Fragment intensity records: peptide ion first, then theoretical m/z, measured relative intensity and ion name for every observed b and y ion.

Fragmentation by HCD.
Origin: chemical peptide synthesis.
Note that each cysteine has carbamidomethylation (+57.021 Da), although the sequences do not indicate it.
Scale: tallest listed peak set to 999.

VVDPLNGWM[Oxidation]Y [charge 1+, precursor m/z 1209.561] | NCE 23
329.117 50 y2
515.196 50 y3
524.308 40 b5
572.217 40 y4
638.351 290 b6
686.260 310 y5
695.372 160 b7
799.344 30 y6
881.452 689 b8
896.397 999 y7
1011.424 589 y8
1028.487 470 b9
1110.492 10 y9

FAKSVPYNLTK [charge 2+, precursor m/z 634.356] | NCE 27
147.113 60 y1
219.113 80 b2
248.160 130 y2
347.208 110 b3
361.245 20 y3
434.240 140 b4
454.237 20 b8²⁺
475.287 50 y4
525.303 609 y9²⁺
533.308 250 b5
560.822 150 y10²⁺
638.351 20 y5
735.404 999 y6
834.472 240 y7
907.467 20 b8
921.504 739 y8
1020.551 40 b9
1049.599 130 y9
1120.636 20 y10
1121.599 40 b10

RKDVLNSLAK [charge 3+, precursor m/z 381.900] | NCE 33
147.113 420 y1
200.619 210 b3²⁺
218.150 589 y2
250.153 60 b4²⁺
285.203 60 b2
306.695 30 b5²⁺
323.200 20 y6²⁺
331.234 190 y3
363.716 20 b6²⁺
400.230 999 b3
407.233 60 b7²⁺
418.266 360 y4
463.775 10 b8²⁺
499.299 370 b4
532.309 509 y5
612.383 120 b5
645.393 120 y6
726.426 50 b6
813.458 70 b7